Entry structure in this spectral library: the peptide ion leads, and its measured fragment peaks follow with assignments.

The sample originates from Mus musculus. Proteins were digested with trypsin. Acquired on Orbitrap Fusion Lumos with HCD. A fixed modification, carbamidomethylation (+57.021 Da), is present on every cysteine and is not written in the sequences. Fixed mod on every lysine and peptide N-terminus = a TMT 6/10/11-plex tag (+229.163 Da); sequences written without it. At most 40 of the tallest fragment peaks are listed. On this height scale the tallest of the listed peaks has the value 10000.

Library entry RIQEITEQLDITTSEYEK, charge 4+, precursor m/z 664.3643
728.404 | 10000 <b10^2+>
376.276 | 4463 <y1>
614.348 | 4287 <b8^2+>
668.381 | 3831 <y3>
505.318 | 3262 <y2>
178.201 | 2214
550.319 | 1702 <b7^2+>
884.456 | 1538 <y5>
230.170 | 1429 <whole tag>
136.076 | 1261 <Imm-Y>
797.424 | 1146 <y4>
1455.799 | 866 <b10>
670.891 | 865 <b9^2+>
985.504 | 847 <y6>
558.832 | 795
600.351 | 782
475.344 | 772
785.447 | 768 <b11^2+ isotope>
485.798 | 737 <b6^2+>
120.081 | 688
1099.630 | 645 <b7>
826.965 | 640 <b12-H2O^2+ isotope>
719.892 | 520 <b10-NH3^2+>
784.946 | 513 <b11^2+>
457.297 | 485
826.464 | 470 <b12-H2O^2+>
779.413 | 462 <y4-H2O>
201.123 | 440 <LD-CO internal>
185.092 | 432
756.456 | 428 <b4>
1227.687 | 424 <b8>
487.308 | 414 <y2-H2O>
489.360 | 413
557.316 | 330
1086.551 | 328 <y7>
178.207 | 304
771.450 | 301
217.082 | 300 <SE internal>
171.076 | 298
229.118 | 297 <LD internal>
Probability correct: 99%

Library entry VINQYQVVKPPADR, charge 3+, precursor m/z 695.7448
230.170 | 10000 <whole tag>
555.289 | 5926 <y5>
175.119 | 4499 <y1>
684.424 | 4359 <b4>
329.239 | 4291 <b1>
766.476 | 3403
965.052 | 3093
966.556 | 2995
301.244 | 2833 <a1>
136.076 | 2326 <Imm-Y>
1011.614 | 2264 <y7>
956.553 | 2260
1111.685 | 2102 <y8 isotope>
556.365 | 2064 <b3>
976.549 | 2026 <b6 isotope>
975.545 | 1973 <b6>
376.276 | 1968
765.974 | 1813 <b9^2+>
433.298 | 1811
847.487 | 1776 <b5>
912.546 | 1739 <y6>
442.323 | 1730 <b2>
178.200 | 1707
964.552 | 1622
1110.682 | 1616 <y8>
879.500 | 1526
690.406 | 1500
538.262 | 1393 <y5-NH3>
504.335 | 1387
1075.616 | 1368 <b7 isotope>
228.098 | 1362
1074.614 | 1300 <b7>
822.958 | 1182
1238.742 | 1177 <y9>
1402.807 | 1137
1174.686 | 1121
752.478 | 1116
679.863 | 1107
836.440 | 1101
386.260 | 1050
Probability correct: 99%

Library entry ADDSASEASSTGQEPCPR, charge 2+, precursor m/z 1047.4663
178.202 | 10000
531.261 | 2621 <b3>
1563.669 | 2523 <y15>
529.255 | 2499 <y4>
1038.459 | 1691 <precursor-H2O^2+>
416.234 | 1687 <b2>
1565.679 | 1364 <b14>
905.403 | 1261 <b7>
230.170 | 1240 <whole tag>
1189.523 | 1198 <y11>
1405.603 | 959 <y13>
1678.696 | 919 <y16>
618.293 | 861 <b4>
1939.797 | 810
255.145 | 751 <y2-NH3>
1118.491 | 713 <y10>
1936.789 | 651
1436.641 | 608 <b13>
976.437 | 576 <b8>
512.229 | 573 <y4-NH3>
301.207 | 569 <b1>
1938.802 | 553
1045.457 | 550 <b9-H2O>
776.365 | 528 <b6>
1308.575 | 506 <b12>
1025.450 | 502
1318.569 | 497 <y12>
1793.732 | 497 <y17>
1031.461 | 466 <y9>
689.334 | 403 <b5>
964.259 | 399
1285.675 | 394
1070.525 | 392
197.921 | 389
1439.494 | 385
168.149 | 382
920.071 | 362
529.089 | 342
256.539 | 340
167.086 | 336
Probability correct: 99%

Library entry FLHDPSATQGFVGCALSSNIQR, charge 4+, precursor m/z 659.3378
704.369 | 10000 <y6>
642.333 | 9590 <b10^2+>
742.409 | 8418 <b4>
817.453 | 4612 <y7>
120.081 | 4060 <Imm-F>
540.788 | 3794 <b8-H2O^2+>
617.337 | 3408 <y5>
702.372 | 3188
888.490 | 2922 <y8>
1105.542 | 2827 <y10>
716.369 | 2788 <b11^2+ isotope>
701.870 | 2639
715.868 | 2301 <b11^2+>
371.708 | 2081 <b4^2+>
613.823 | 1833 <b9^2+>
627.382 | 1829 <b3>
463.751 | 1781 <b6^2+>
490.323 | 1724 <b2>
633.827 | 1636 <b10-NH3^2+>
499.270 | 1560 <b7^2+>
175.119 | 1531 <y1>
633.328 | 1504 <b10-H2O^2+>
454.746 | 1248 <b6-H2O^2+>
997.531 | 1207 <b7>
490.264 | 1193 <b7-H2O^2+>
604.818 | 1188 <b9-H2O^2+>
1048.521 | 1164 <y9>
530.305 | 1082 <y4>
549.796 | 1041 <b8^2+>
558.307 | 985
286.151 | 923 <y2-NH3>
133.043 | 875 <Imm-C(cam)>
303.178 | 814 <y2>
377.239 | 790 <b1>
765.904 | 718 <b12^2+ isotope>
230.170 | 677 <whole tag>
542.258 | 662 <PSATQG internal>
1080.567 | 636 <b8-H2O>
549.301 | 634
765.402 | 634 <b12^2+>
Probability correct: 99%

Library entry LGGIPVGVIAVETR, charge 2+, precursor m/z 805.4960
1040.609 | 10000 <y10>
230.170 | 7151 <whole tag>
457.297 | 5973 <b3>
542.387 | 5210 <a4>
1453.858 | 5031
570.381 | 4849 <b4>
1267.737 | 4518 <y13>
1455.865 | 4007
1452.855 | 3654
178.205 | 3202
276.167 | 2998 <y2>
922.592 | 2663 <b8>
823.524 | 2559 <b7>
376.276 | 2431
315.259 | 1746 <a1>
175.119 | 1711 <y1>
1380.821 | 1646
343.254 | 1478 <b1>
773.455 | 1300
844.488 | 1290 <y8>
178.198 | 1153
1210.715 | 1106 <y12>
353.219 | 1097 <PVGV internal>
120.081 | 1094
766.502 | 1064 <b6>
254.150 | 968 <PVG internal>
400.276 | 944 <b2>
537.339 | 819 <PVGVIA internal>
1106.714 | 808 <b10>
1451.856 | 782
136.076 | 768
602.372 | 766
1035.675 | 753 <b9>
429.303 | 738 <a3>
943.556 | 708 <y9>
473.329 | 655
688.399 | 644 <y6>
466.302 | 556 <PVGVI internal>
1023.587 | 540 <y10-NH3>
1334.823 | 537 <b12>
Probability correct: 99%